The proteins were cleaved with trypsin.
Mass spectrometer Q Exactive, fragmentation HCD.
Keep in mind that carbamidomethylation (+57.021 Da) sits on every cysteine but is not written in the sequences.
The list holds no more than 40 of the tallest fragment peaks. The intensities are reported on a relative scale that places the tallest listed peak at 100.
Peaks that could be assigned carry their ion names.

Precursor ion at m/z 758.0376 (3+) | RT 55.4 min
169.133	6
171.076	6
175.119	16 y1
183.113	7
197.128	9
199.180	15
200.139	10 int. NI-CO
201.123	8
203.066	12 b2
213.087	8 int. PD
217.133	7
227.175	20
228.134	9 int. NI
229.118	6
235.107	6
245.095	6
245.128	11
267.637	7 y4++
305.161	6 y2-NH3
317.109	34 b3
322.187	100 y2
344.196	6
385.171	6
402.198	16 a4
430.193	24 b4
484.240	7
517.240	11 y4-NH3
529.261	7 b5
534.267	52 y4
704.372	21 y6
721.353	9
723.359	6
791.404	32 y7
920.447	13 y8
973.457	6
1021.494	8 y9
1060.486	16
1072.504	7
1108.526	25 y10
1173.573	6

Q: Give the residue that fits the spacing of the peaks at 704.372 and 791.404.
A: Here the gap is 87.032, a match for serine (S) with its residue mass of 87.032.

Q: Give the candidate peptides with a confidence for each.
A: SDNIVFFGGAGVSTESGIPDFR (near certain, 99%)

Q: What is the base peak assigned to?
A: For m/z 322.187, the assignment is y2: the last 2 residues (FR), charge 1+.